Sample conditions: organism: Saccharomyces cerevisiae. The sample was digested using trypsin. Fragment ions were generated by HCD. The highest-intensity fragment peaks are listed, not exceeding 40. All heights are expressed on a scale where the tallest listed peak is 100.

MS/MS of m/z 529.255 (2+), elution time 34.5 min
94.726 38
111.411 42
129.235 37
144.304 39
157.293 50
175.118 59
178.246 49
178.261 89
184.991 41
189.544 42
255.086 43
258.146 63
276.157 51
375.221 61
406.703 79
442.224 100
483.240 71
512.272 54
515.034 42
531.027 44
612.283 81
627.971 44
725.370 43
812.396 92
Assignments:
ion	m/z
y1	175.118
y4	483.240
y5	612.283
y6	725.370
y7	812.396
y7 2+	406.703
y8 2+	442.224
Possible peptides:
1) SSASLEHGNR, very high
Elemental formula: C41H68N16O17
Theoretical neutral mass: 1056.4948 Da
Explained intensity: 39%
Bonds covered: 6 of 9
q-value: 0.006
Measured neutral mass: 1056.495 Da
Residues the ladder does not order: H7-N9